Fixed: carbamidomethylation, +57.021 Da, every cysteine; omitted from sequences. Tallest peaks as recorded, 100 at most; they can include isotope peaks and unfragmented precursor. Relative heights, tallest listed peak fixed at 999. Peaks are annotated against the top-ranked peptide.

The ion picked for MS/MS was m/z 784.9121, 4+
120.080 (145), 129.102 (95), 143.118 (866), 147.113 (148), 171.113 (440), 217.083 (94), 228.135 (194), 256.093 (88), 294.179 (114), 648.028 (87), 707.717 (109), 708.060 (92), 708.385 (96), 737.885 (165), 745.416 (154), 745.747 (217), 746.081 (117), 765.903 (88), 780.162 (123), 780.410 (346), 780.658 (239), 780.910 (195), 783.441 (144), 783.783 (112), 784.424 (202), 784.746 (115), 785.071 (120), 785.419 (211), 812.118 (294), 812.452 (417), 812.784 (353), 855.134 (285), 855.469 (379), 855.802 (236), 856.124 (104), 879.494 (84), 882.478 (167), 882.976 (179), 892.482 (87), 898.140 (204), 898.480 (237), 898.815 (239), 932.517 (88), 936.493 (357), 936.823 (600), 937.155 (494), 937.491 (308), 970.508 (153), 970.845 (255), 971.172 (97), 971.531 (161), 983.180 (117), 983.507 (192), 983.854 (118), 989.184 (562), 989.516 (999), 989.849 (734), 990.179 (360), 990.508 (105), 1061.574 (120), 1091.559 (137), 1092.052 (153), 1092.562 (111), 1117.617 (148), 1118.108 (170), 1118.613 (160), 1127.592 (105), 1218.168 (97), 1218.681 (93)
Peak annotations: 120.080 Imm-F; 129.102 y1-H2O; 143.118 a2; 147.113 y1; 171.113 b2; 217.083 internal TD; 228.135 b3; 294.179 y2; 707.717 y19^3; 745.416 y20^3; 745.747 y20^3 M+1; 746.081 y20^3 M+2; 780.162 parent-H2O^4; 780.410 parent-NH3^4; 780.658 parent-NH3^4 M+1; 780.910 parent-NH3^4 M+2; 812.118 y22^3; 812.452 y22^3 M+1; 812.784 y22^3 M+2; 855.134 y23^3; 855.469 y23^3 M+1; 855.802 y23^3 M+2; 898.140 y24^3; 898.480 y24^3 M+1; 898.815 y24^3 M+2; 936.493 y25^3; 936.823 y25^3 M+1; 937.155 y25^3 M+2; 937.491 y25^3 M+3; 989.184 y27^3; 989.516 y27^3 M+1; 989.849 y27^3 M+2; 990.179 y27^3 M+3; 1117.617 y20^2
Proposed peptides: {"GLGTDEESILTLLTSRSNAQRQEISAAFK picked at isotope +1": "fair, 75%", "GLGTDEESILTLLTSRSN[+0.9840]AQRQEISAAFK": "speculative, 5%"}

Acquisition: The sample material stems from Homo sapiens. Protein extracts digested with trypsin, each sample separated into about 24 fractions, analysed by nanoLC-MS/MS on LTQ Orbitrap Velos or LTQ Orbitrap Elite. enzyme=trypsin. The technique used to fragment the peptides was HCD.